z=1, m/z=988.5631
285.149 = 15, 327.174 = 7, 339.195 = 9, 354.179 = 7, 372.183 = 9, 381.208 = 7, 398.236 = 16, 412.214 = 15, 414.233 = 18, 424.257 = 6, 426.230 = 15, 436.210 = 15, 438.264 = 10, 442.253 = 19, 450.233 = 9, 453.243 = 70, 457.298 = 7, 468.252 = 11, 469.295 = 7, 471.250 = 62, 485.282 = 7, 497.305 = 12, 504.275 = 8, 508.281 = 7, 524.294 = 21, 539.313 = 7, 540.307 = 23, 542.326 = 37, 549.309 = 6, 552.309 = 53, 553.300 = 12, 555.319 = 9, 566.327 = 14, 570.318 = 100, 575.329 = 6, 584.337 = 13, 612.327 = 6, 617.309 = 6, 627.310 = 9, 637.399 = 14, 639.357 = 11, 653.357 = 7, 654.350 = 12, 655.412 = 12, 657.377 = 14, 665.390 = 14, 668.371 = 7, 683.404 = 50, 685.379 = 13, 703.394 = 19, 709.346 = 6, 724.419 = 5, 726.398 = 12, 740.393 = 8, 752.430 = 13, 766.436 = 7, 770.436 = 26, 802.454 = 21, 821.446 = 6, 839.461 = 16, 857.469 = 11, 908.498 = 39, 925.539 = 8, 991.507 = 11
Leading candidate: SVVQGVLSSL [0.99]
Elemental formula: C43H77N11O15
Explained intensity: 56%
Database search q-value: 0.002
Species: Homo sapiens
Residues whose order the peaks leave open: S1-V2
Fragment ions: 570.32: b6; 453.24: b5-H2O; 471.25: b5; 552.31: b6-H2O; 683.40: b7; 542.33: a6; 770.44: b8; 802.45: y8; 703.39: y7; 414.23: b4; 398.24: int(QGVL); 839.46: b9-H2O; 285.15: int(VQG); 665.39: b7-H2O; 685.38: y7-H2O; 752.43: b8-H2O; 655.41: a7; 553.30: b6-NH3; 857.47: b9; 575.33: y6

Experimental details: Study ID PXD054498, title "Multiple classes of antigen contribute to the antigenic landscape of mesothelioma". Sample: Homo sapiens. Sample conditions: material: pleural effusion cells; clinical group: epithelioid malignant pleural mesothelioma; extract: HLA class I peptides (W6/32 immunoprecipitation). Sample preparation did not include digestion with a protease. MS/MS acquired on Bruker Daltonics timsTOF series.